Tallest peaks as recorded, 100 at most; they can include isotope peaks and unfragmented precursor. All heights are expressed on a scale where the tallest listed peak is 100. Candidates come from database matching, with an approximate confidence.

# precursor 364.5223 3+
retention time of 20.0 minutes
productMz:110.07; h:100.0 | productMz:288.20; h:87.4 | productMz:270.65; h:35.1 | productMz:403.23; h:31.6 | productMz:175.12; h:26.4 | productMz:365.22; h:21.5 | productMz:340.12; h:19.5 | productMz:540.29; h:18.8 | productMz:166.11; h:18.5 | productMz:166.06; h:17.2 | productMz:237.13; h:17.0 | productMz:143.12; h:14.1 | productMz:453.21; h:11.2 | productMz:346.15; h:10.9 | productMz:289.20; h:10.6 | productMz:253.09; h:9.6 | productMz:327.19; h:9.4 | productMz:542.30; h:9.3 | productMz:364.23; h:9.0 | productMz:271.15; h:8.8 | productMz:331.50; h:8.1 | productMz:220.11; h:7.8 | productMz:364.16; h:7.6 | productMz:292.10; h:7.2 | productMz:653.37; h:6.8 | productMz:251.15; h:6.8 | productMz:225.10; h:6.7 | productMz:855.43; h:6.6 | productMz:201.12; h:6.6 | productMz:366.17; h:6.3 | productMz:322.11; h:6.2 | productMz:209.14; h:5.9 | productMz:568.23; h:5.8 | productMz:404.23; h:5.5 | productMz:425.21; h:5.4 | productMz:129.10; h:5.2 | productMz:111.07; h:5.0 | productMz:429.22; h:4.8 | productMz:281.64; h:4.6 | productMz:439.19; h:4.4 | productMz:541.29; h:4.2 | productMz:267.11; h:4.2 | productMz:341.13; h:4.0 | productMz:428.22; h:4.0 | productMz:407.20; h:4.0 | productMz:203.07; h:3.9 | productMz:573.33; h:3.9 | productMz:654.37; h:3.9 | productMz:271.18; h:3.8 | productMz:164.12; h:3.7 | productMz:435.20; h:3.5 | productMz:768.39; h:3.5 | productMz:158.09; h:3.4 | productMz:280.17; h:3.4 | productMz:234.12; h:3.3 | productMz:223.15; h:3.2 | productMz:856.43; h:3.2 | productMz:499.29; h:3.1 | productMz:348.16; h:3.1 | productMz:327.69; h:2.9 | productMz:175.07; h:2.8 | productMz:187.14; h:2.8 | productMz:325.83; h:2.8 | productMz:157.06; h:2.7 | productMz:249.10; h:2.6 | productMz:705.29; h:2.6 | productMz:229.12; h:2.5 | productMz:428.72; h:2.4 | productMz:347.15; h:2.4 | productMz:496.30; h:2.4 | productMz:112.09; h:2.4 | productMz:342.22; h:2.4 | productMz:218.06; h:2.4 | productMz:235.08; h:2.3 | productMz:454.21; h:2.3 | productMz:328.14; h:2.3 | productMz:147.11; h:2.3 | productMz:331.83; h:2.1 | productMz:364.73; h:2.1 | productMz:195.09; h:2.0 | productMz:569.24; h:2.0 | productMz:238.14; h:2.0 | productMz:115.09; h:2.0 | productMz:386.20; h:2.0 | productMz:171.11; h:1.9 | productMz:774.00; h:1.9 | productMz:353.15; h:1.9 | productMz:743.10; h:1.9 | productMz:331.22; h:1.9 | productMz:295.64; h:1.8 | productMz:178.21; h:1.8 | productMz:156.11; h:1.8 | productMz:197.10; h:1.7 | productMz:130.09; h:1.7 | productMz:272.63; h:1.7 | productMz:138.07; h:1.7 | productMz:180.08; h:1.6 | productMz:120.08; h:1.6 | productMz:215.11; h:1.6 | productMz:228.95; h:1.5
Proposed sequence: VHSDLHDIR (99%)
Molecular formula: C46H74N16O15 | Calculated mass: 1090.5520 Da | Precursor mass error: -6.3 ppm | Cleavages seen: 8 of 8 | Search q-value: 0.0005 | Source protein: FeS assembly protein SufD (Fjoh_1180, A5FKQ4) | Position in protein: 20-28 | Residues whose order the peaks leave open: none
Assignments:
ion	m/z
Imm-H	110.07
Imm-H M+1	111.07
Imm-R-NH3	112.09
y1-NH3	158.09
int. SD-CO	175.07
y1	175.12
int. HS-CO	197.10
int. DL-CO	201.12
int. SD	203.07
a2	209.14
int. LH-CO	223.15
int. HS	225.10
int. DL	229.12
b2	237.13
b2 M+1	238.14
int. LH	251.15
int. HD	253.09
y4++	270.65
y4++ M+1	271.15
y2-NH3	271.18
y2	288.20
y2 M+1	289.20
int. HSD-H2O	322.11
y5++	327.19
y5++ M+1	327.69
y8+++	331.50
y8+++ M+1	331.83
int. HSD	340.12
int. HSD M+1	341.13
int. DLH	366.17
y3-NH3	386.20
y3	403.23
y3 M+1	404.23
y7++	428.22
y7++ M+1	428.72
b4	439.19
int. HSDL	453.21
int. HSDL M+1	454.21
y4	540.29
y4 M+1	541.29
y5	653.37
y5 M+1	654.37
y6	768.39
y7	855.43
y7 M+1	856.43

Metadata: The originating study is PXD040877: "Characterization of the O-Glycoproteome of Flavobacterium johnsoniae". Taxon: Flavobacterium johnsoniae UW101. The sample: strain: UW101; material: soluble fraction; extract: SDS-PAGE gel bands, trypsin digest. The digesting enzyme was trypsin. Recorded on Orbitrap Fusion Lumos.